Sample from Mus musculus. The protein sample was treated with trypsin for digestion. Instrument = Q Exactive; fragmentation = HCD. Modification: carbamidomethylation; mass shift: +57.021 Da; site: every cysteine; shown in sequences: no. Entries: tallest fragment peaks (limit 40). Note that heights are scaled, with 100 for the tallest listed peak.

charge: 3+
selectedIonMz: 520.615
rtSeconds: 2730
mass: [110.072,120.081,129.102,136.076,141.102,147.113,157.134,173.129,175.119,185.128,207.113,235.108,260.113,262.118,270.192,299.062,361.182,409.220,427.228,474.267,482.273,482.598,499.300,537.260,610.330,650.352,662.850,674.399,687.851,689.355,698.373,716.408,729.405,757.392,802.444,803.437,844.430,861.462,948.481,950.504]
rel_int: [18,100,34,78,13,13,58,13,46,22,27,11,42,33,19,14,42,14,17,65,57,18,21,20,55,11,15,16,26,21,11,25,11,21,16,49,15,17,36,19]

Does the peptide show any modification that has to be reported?
Yes, list a diglycine remnant of ubiquitin on K8.

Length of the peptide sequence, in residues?
Residue count: 12.

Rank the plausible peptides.
RLPDQFSK(gg)LADR
Posterior probability: 0.99
Other contenders: none in contention

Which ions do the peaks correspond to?
120.08	F immonium
157.13	int LA-CO
175.12	y1
185.13	int LA
207.11	int FS-CO
235.11	int FS
270.19	b2
361.18	y3
474.27	y4
482.27	b4
610.33	b5
716.41	y5
729.41	a6
757.39	b6
803.44	y6
844.43	b7
950.50	y7

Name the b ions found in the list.
b2, b4, b5, b6 and b7.

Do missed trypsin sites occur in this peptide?
Missed after R1; count 1.

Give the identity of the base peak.
m/z 120.081 is labelled F immonium, which refers to the immonium ion of phenylalanine.

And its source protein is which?
Rap guanine nucleotide exchange factor (GEF) 6 (Rapgef6, Q5NCJ1), residues 810 to 821.